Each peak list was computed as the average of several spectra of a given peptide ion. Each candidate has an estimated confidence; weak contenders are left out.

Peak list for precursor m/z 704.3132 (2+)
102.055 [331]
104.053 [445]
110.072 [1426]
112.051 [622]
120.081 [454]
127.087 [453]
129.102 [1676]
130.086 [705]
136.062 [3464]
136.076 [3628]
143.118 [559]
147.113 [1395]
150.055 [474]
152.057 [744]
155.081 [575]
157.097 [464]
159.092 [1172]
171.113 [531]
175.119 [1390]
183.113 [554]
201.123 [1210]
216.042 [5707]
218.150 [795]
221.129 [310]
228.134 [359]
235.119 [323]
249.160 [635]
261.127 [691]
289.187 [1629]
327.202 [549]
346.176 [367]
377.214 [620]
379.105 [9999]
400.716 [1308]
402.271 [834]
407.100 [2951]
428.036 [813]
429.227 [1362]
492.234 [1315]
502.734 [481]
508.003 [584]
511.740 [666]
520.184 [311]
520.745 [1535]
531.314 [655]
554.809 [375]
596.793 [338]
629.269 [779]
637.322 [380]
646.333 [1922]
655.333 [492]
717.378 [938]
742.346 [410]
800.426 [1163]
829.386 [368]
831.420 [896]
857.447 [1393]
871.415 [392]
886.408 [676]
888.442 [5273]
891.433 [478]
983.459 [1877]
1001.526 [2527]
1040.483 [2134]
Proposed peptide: YY(+79.97)LGNADEIAAK (prob. 80%) or Y(+79.97)YLGNADEIAAK (prob. 15%)
From protein: 2,3-bisphosphoglycerate-dependent phosphoglycerate mutase (gpmA, P62707)
Protein's organism: Escherichia coli
Fragment annotation, assuming the first: 102.06 = immonium E, 129.10 = y1-H2O, 130.09 = y1-NH3, 136.08 = immonium Y, 143.12 = int(LG-CO), 147.11 = y1, 171.11 = int(LG), 201.12 = y2-NH3, 216.04 = immonium Y(ph), 218.15 = y2, 289.19 = y3, 379.11 = a2, 402.27 = y4, 407.10 = b2, 520.18 = b3, 531.31 = y5, 717.38 = y7, 831.42 = y8, 871.42 = y9-NH3, 888.44 = y9, 1001.53 = y10

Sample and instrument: Species: Escherichia coli. For these spectra the fragmentation method was HCD.